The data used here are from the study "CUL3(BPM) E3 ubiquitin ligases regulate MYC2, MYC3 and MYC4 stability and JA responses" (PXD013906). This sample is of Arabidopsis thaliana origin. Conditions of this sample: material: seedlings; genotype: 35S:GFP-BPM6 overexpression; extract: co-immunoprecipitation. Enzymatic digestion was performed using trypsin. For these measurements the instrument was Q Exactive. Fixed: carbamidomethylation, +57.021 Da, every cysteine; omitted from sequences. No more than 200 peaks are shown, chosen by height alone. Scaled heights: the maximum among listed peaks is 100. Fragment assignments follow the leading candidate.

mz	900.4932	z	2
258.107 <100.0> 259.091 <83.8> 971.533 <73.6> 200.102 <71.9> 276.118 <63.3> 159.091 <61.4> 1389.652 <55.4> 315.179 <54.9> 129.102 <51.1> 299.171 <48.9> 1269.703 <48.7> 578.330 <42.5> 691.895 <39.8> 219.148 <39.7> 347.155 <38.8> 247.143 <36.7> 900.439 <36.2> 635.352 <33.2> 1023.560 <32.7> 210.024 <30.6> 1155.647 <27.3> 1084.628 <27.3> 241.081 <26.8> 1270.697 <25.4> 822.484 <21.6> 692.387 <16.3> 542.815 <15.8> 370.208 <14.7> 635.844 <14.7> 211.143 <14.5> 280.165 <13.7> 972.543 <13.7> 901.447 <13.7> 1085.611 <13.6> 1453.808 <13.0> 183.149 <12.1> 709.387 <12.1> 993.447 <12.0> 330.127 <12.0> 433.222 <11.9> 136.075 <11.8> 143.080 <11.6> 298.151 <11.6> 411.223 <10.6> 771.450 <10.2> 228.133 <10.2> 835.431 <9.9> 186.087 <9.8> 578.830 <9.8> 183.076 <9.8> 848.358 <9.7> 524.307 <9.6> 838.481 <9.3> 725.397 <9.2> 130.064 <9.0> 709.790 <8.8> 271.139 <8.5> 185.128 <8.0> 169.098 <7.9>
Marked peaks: {"143.080": "internal-AA", "159.091": "imm. W", "183.149": "internal-PL-CO", "185.128": "internal-LA", "186.087": "internal-AN", "200.102": "internal-AQ", "211.143": "internal-PL", "219.148": "a2+", "228.133": "internal-NL", "247.143": "b2+", "258.107": "y2-H2O+", "259.091": "y2-NH3+", "271.139": "internal-AAQ", "276.118": "y2+", "299.171": "internal-IAN", "315.179": "internal-WK", "330.127": "y3-NH3+", "347.155": "y3+", "370.208": "internal-ANLA", "411.223": "internal-PLAE", "433.222": "b3+", "524.307": "internal-PLAEI", "542.815": "b9++", "578.330": "b10++", "578.830": "b10++ M+1", "635.352": "b11++", "691.895": "b12++", "771.450": "b6+", "971.533": "b8+", "972.543": "b8+ M+1", "1084.628": "b9+", "1155.647": "b10+", "1269.703": "b11+", "1270.697": "b11+ M+1", "1453.808": "b13+"}
Suggested sequence: FVWKPLAEIANLAAQE
Probability correct: 0.99
Competing matches: n/a
PTMs: none
Elemental formula: C85H130N20O23
Error: +5.6 ppm
Cleavages seen: 10 of 15
Protein match: NAD(P)H-quinone oxidoreductase subunit N, chloroplastic (ndhN, Q9LVM2)
Location: 194-209
Observed mass: 1798.972 Da
Residues the ladder does not order: F1-V2, K4-L6, A7-E8, Q15-E16